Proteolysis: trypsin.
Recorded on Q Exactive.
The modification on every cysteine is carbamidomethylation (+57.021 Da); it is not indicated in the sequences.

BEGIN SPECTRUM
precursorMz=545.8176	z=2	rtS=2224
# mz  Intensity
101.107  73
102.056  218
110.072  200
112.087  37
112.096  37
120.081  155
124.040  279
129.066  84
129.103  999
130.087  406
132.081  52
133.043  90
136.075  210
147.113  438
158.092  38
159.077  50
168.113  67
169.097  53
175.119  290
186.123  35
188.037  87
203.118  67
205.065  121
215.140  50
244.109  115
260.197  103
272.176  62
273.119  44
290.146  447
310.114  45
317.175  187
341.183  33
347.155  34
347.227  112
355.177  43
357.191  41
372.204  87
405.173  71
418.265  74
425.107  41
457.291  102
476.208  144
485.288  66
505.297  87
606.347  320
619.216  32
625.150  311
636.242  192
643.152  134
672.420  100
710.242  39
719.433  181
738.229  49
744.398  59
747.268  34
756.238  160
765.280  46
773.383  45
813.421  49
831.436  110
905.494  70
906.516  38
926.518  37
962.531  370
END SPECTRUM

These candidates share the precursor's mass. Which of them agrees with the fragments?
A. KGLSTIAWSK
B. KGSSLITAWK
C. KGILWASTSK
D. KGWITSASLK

D.

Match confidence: 99%
Peak annotations: 129.103 y1-H2O, 147.113 y1, 130.087 y1-NH3, 962.531 y9, 606.347 y6, 719.433 y7, 347.227 y3, 831.436 b8, 260.197 y2, 457.291 a4, 372.204 b3, 505.297 y5, 418.265 y4, 101.107 a1, 168.113 b2-H2O, 485.288 b4, 744.398 b7, 169.097 b2-NH3, 813.421 b8-H2O, 355.177 b3-NH3, 357.191 internal GWI, 926.518 b9-H2O, 186.123 b2, 347.155 internal TSAS